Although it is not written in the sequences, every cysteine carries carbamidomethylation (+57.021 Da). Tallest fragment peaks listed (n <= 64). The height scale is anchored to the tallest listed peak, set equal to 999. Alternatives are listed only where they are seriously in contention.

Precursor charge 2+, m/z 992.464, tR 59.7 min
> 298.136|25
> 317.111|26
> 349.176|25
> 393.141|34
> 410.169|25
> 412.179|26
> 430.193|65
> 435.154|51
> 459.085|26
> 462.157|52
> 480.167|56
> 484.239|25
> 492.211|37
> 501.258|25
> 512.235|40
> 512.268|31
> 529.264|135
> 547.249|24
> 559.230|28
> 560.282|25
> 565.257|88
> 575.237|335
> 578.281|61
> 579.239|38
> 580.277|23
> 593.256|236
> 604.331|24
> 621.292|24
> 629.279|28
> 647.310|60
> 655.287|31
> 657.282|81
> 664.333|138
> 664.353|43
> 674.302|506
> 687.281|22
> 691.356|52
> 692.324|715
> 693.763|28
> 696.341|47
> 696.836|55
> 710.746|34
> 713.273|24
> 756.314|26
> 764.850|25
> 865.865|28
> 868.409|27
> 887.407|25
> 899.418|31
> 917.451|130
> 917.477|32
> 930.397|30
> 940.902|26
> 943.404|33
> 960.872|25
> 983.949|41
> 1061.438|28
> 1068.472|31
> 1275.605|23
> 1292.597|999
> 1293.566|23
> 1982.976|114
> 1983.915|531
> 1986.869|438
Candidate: YNDSLVPDYPESSEQLK
How sure: very likely
Mods: none | Chemical formula: C87H130N20O33 | Monoisotopic mass: 1982.9109 Da | Share of listed intensity explained: 57% | Bonds covered: 7 of 16 | Neutral mass: 1982.913 Da | Residues the ladder does not order: Y1-D3, P7-Y9, P10-E11, S13-K17
Interpreted peaks: 1292.597 y11, 692.324 b6, 1983.915 precursor, 575.237 b5-H2O, 593.256 b5, 664.333 a6, 917.451 y8, 430.193 int(NDSL), 480.167 b4, 691.356 y6, 462.157 b4-H2O, 696.341 y12^2, 983.949 precursor-NH3^2, 393.141 b3, 317.111 int(NDS), 604.331 y5, 1293.566 b11

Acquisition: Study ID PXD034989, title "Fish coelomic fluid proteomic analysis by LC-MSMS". Proteins were cut into peptides with trypsin. MS used: timsTOF Pro.